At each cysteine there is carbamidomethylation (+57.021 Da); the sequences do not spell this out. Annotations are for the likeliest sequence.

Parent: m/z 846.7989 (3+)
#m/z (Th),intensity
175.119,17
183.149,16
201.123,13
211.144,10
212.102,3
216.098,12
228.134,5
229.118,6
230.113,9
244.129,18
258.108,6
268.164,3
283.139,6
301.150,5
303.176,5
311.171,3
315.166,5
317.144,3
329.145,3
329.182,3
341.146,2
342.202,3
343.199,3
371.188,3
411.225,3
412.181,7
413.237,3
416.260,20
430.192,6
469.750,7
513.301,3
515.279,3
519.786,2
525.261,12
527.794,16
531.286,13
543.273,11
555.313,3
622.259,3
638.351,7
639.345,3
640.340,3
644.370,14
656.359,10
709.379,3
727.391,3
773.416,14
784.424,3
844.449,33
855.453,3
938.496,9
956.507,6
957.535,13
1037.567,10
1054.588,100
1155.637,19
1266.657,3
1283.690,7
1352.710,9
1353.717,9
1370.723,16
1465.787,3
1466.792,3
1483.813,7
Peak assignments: 175.119 (y1), 183.149 (internal PL-CO), 201.123 (internal TV), 211.144 (internal PL), 212.102 (internal QT-H2O), 216.098 (internal SQ), 229.118 (internal DL), 230.113 (internal QT), 244.129 (b3), 258.108 (internal AAD), 283.139 (internal AQT-H2O), 301.150 (internal AQT), 303.176 (y2), 311.171 (internal QTV-H2O), 315.166 (b4), 317.144 (internal SQT), 329.145 (internal AAAD), 329.182 (internal QTV), 342.202 (internal DLL), 411.225 (internal PLAE), 412.181 (b5-H2O), 413.237 (internal ADLL), 416.260 (y3), 430.192 (b5), 515.279 (a6), 525.261 (b6-H2O), 527.794 (y9²⁺), 531.286 (y4), 543.273 (b6), 638.351 (b7-H2O), 644.370 (y5), 656.359 (b7), 709.379 (b8-H2O), 727.391 (b8), 773.416 (y6), 844.449 (y7), 855.453 (b9), 938.496 (b10-H2O), 956.507 (b10), 957.535 (y8), 1037.567 (b11-H2O), 1054.588 (y9), 1155.637 (y10), 1266.657 (y11-NH3), 1283.690 (y11), 1352.710 (y12-H2O), 1353.717 (y12-H2O isotope), 1370.723 (y12), 1465.787 (y13-H2O), 1466.792 (b15-H2O), 1483.813 (y13)
ID: TAAADLLAQTVISQTPLAELDLQR
Estimated probability: 99%
Also possible: none in contention
PTMs: none
Share of listed intensity explained: 93%
Bond coverage: 21 of 23
Taxon: Phaeodactylum tricornutum
Order not fixed by the main ion series: T1-A3

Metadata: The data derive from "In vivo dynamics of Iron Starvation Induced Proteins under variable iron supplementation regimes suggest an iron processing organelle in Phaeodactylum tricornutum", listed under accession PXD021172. The sample was obtained from Phaeodactylum tricornutum. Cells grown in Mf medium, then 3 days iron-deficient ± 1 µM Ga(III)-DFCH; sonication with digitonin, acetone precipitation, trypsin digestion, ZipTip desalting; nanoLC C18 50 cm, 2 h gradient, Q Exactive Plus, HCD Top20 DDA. The proteins were cleaved with trypsin. Run on Q Exactive Plus.